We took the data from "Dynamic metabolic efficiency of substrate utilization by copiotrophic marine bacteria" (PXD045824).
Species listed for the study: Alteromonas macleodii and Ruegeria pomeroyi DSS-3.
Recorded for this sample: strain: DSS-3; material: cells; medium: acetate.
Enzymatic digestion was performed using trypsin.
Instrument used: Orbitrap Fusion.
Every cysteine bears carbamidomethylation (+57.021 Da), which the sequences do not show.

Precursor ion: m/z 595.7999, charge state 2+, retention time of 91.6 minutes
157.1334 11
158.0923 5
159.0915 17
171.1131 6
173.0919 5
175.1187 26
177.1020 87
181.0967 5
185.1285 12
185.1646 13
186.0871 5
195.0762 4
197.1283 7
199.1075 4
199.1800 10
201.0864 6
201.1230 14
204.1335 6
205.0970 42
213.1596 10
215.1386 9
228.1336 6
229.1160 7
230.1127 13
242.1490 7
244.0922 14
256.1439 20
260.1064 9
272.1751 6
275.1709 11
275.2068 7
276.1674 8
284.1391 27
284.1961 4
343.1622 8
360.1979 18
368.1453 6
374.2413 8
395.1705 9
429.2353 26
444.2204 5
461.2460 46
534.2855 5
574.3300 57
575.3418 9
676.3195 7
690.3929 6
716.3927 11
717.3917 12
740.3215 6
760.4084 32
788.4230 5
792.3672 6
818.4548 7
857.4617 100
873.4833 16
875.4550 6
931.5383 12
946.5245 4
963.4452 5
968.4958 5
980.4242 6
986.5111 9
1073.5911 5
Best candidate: GFEPWLTGQR
ID confidence: 99%
Modified residues: none; Molecular formula: C55H79N15O15; Theoretical neutral mass: 1189.5880 Da; Precursor error: -2.3 ppm; Backbone bonds with an ion: 7 of 9; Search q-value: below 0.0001; Source protein: Helicase ATP-binding domain-containing protein (SPO1233, Q5LU25); Residues: 260-269; Protein's organism: Ruegeria pomeroyi; Measured neutral mass: 1189.585 Da; Order taken from the database: G1-F2, G8-Q9
Annotation:
* 158.0923 = y1-NH3
* 159.0915 = immonium W
* 175.1187 = y1
* 177.1020 = a2
* 186.0871 = int. GQ
* 197.1283 = int. LT-H2O
* 205.0970 = b2
* 215.1386 = int. LT
* 256.1439 = int. PW-CO
* 284.1391 = int. PW
* 360.1979 = y3
* 429.2353 = y7++
* 444.2204 = y4-NH3
* 461.2460 = y4
* 574.3300 = y5
* 760.4084 = y6
* 857.4617 = y7
* 968.4958 = y8-H2O
* 986.5111 = y8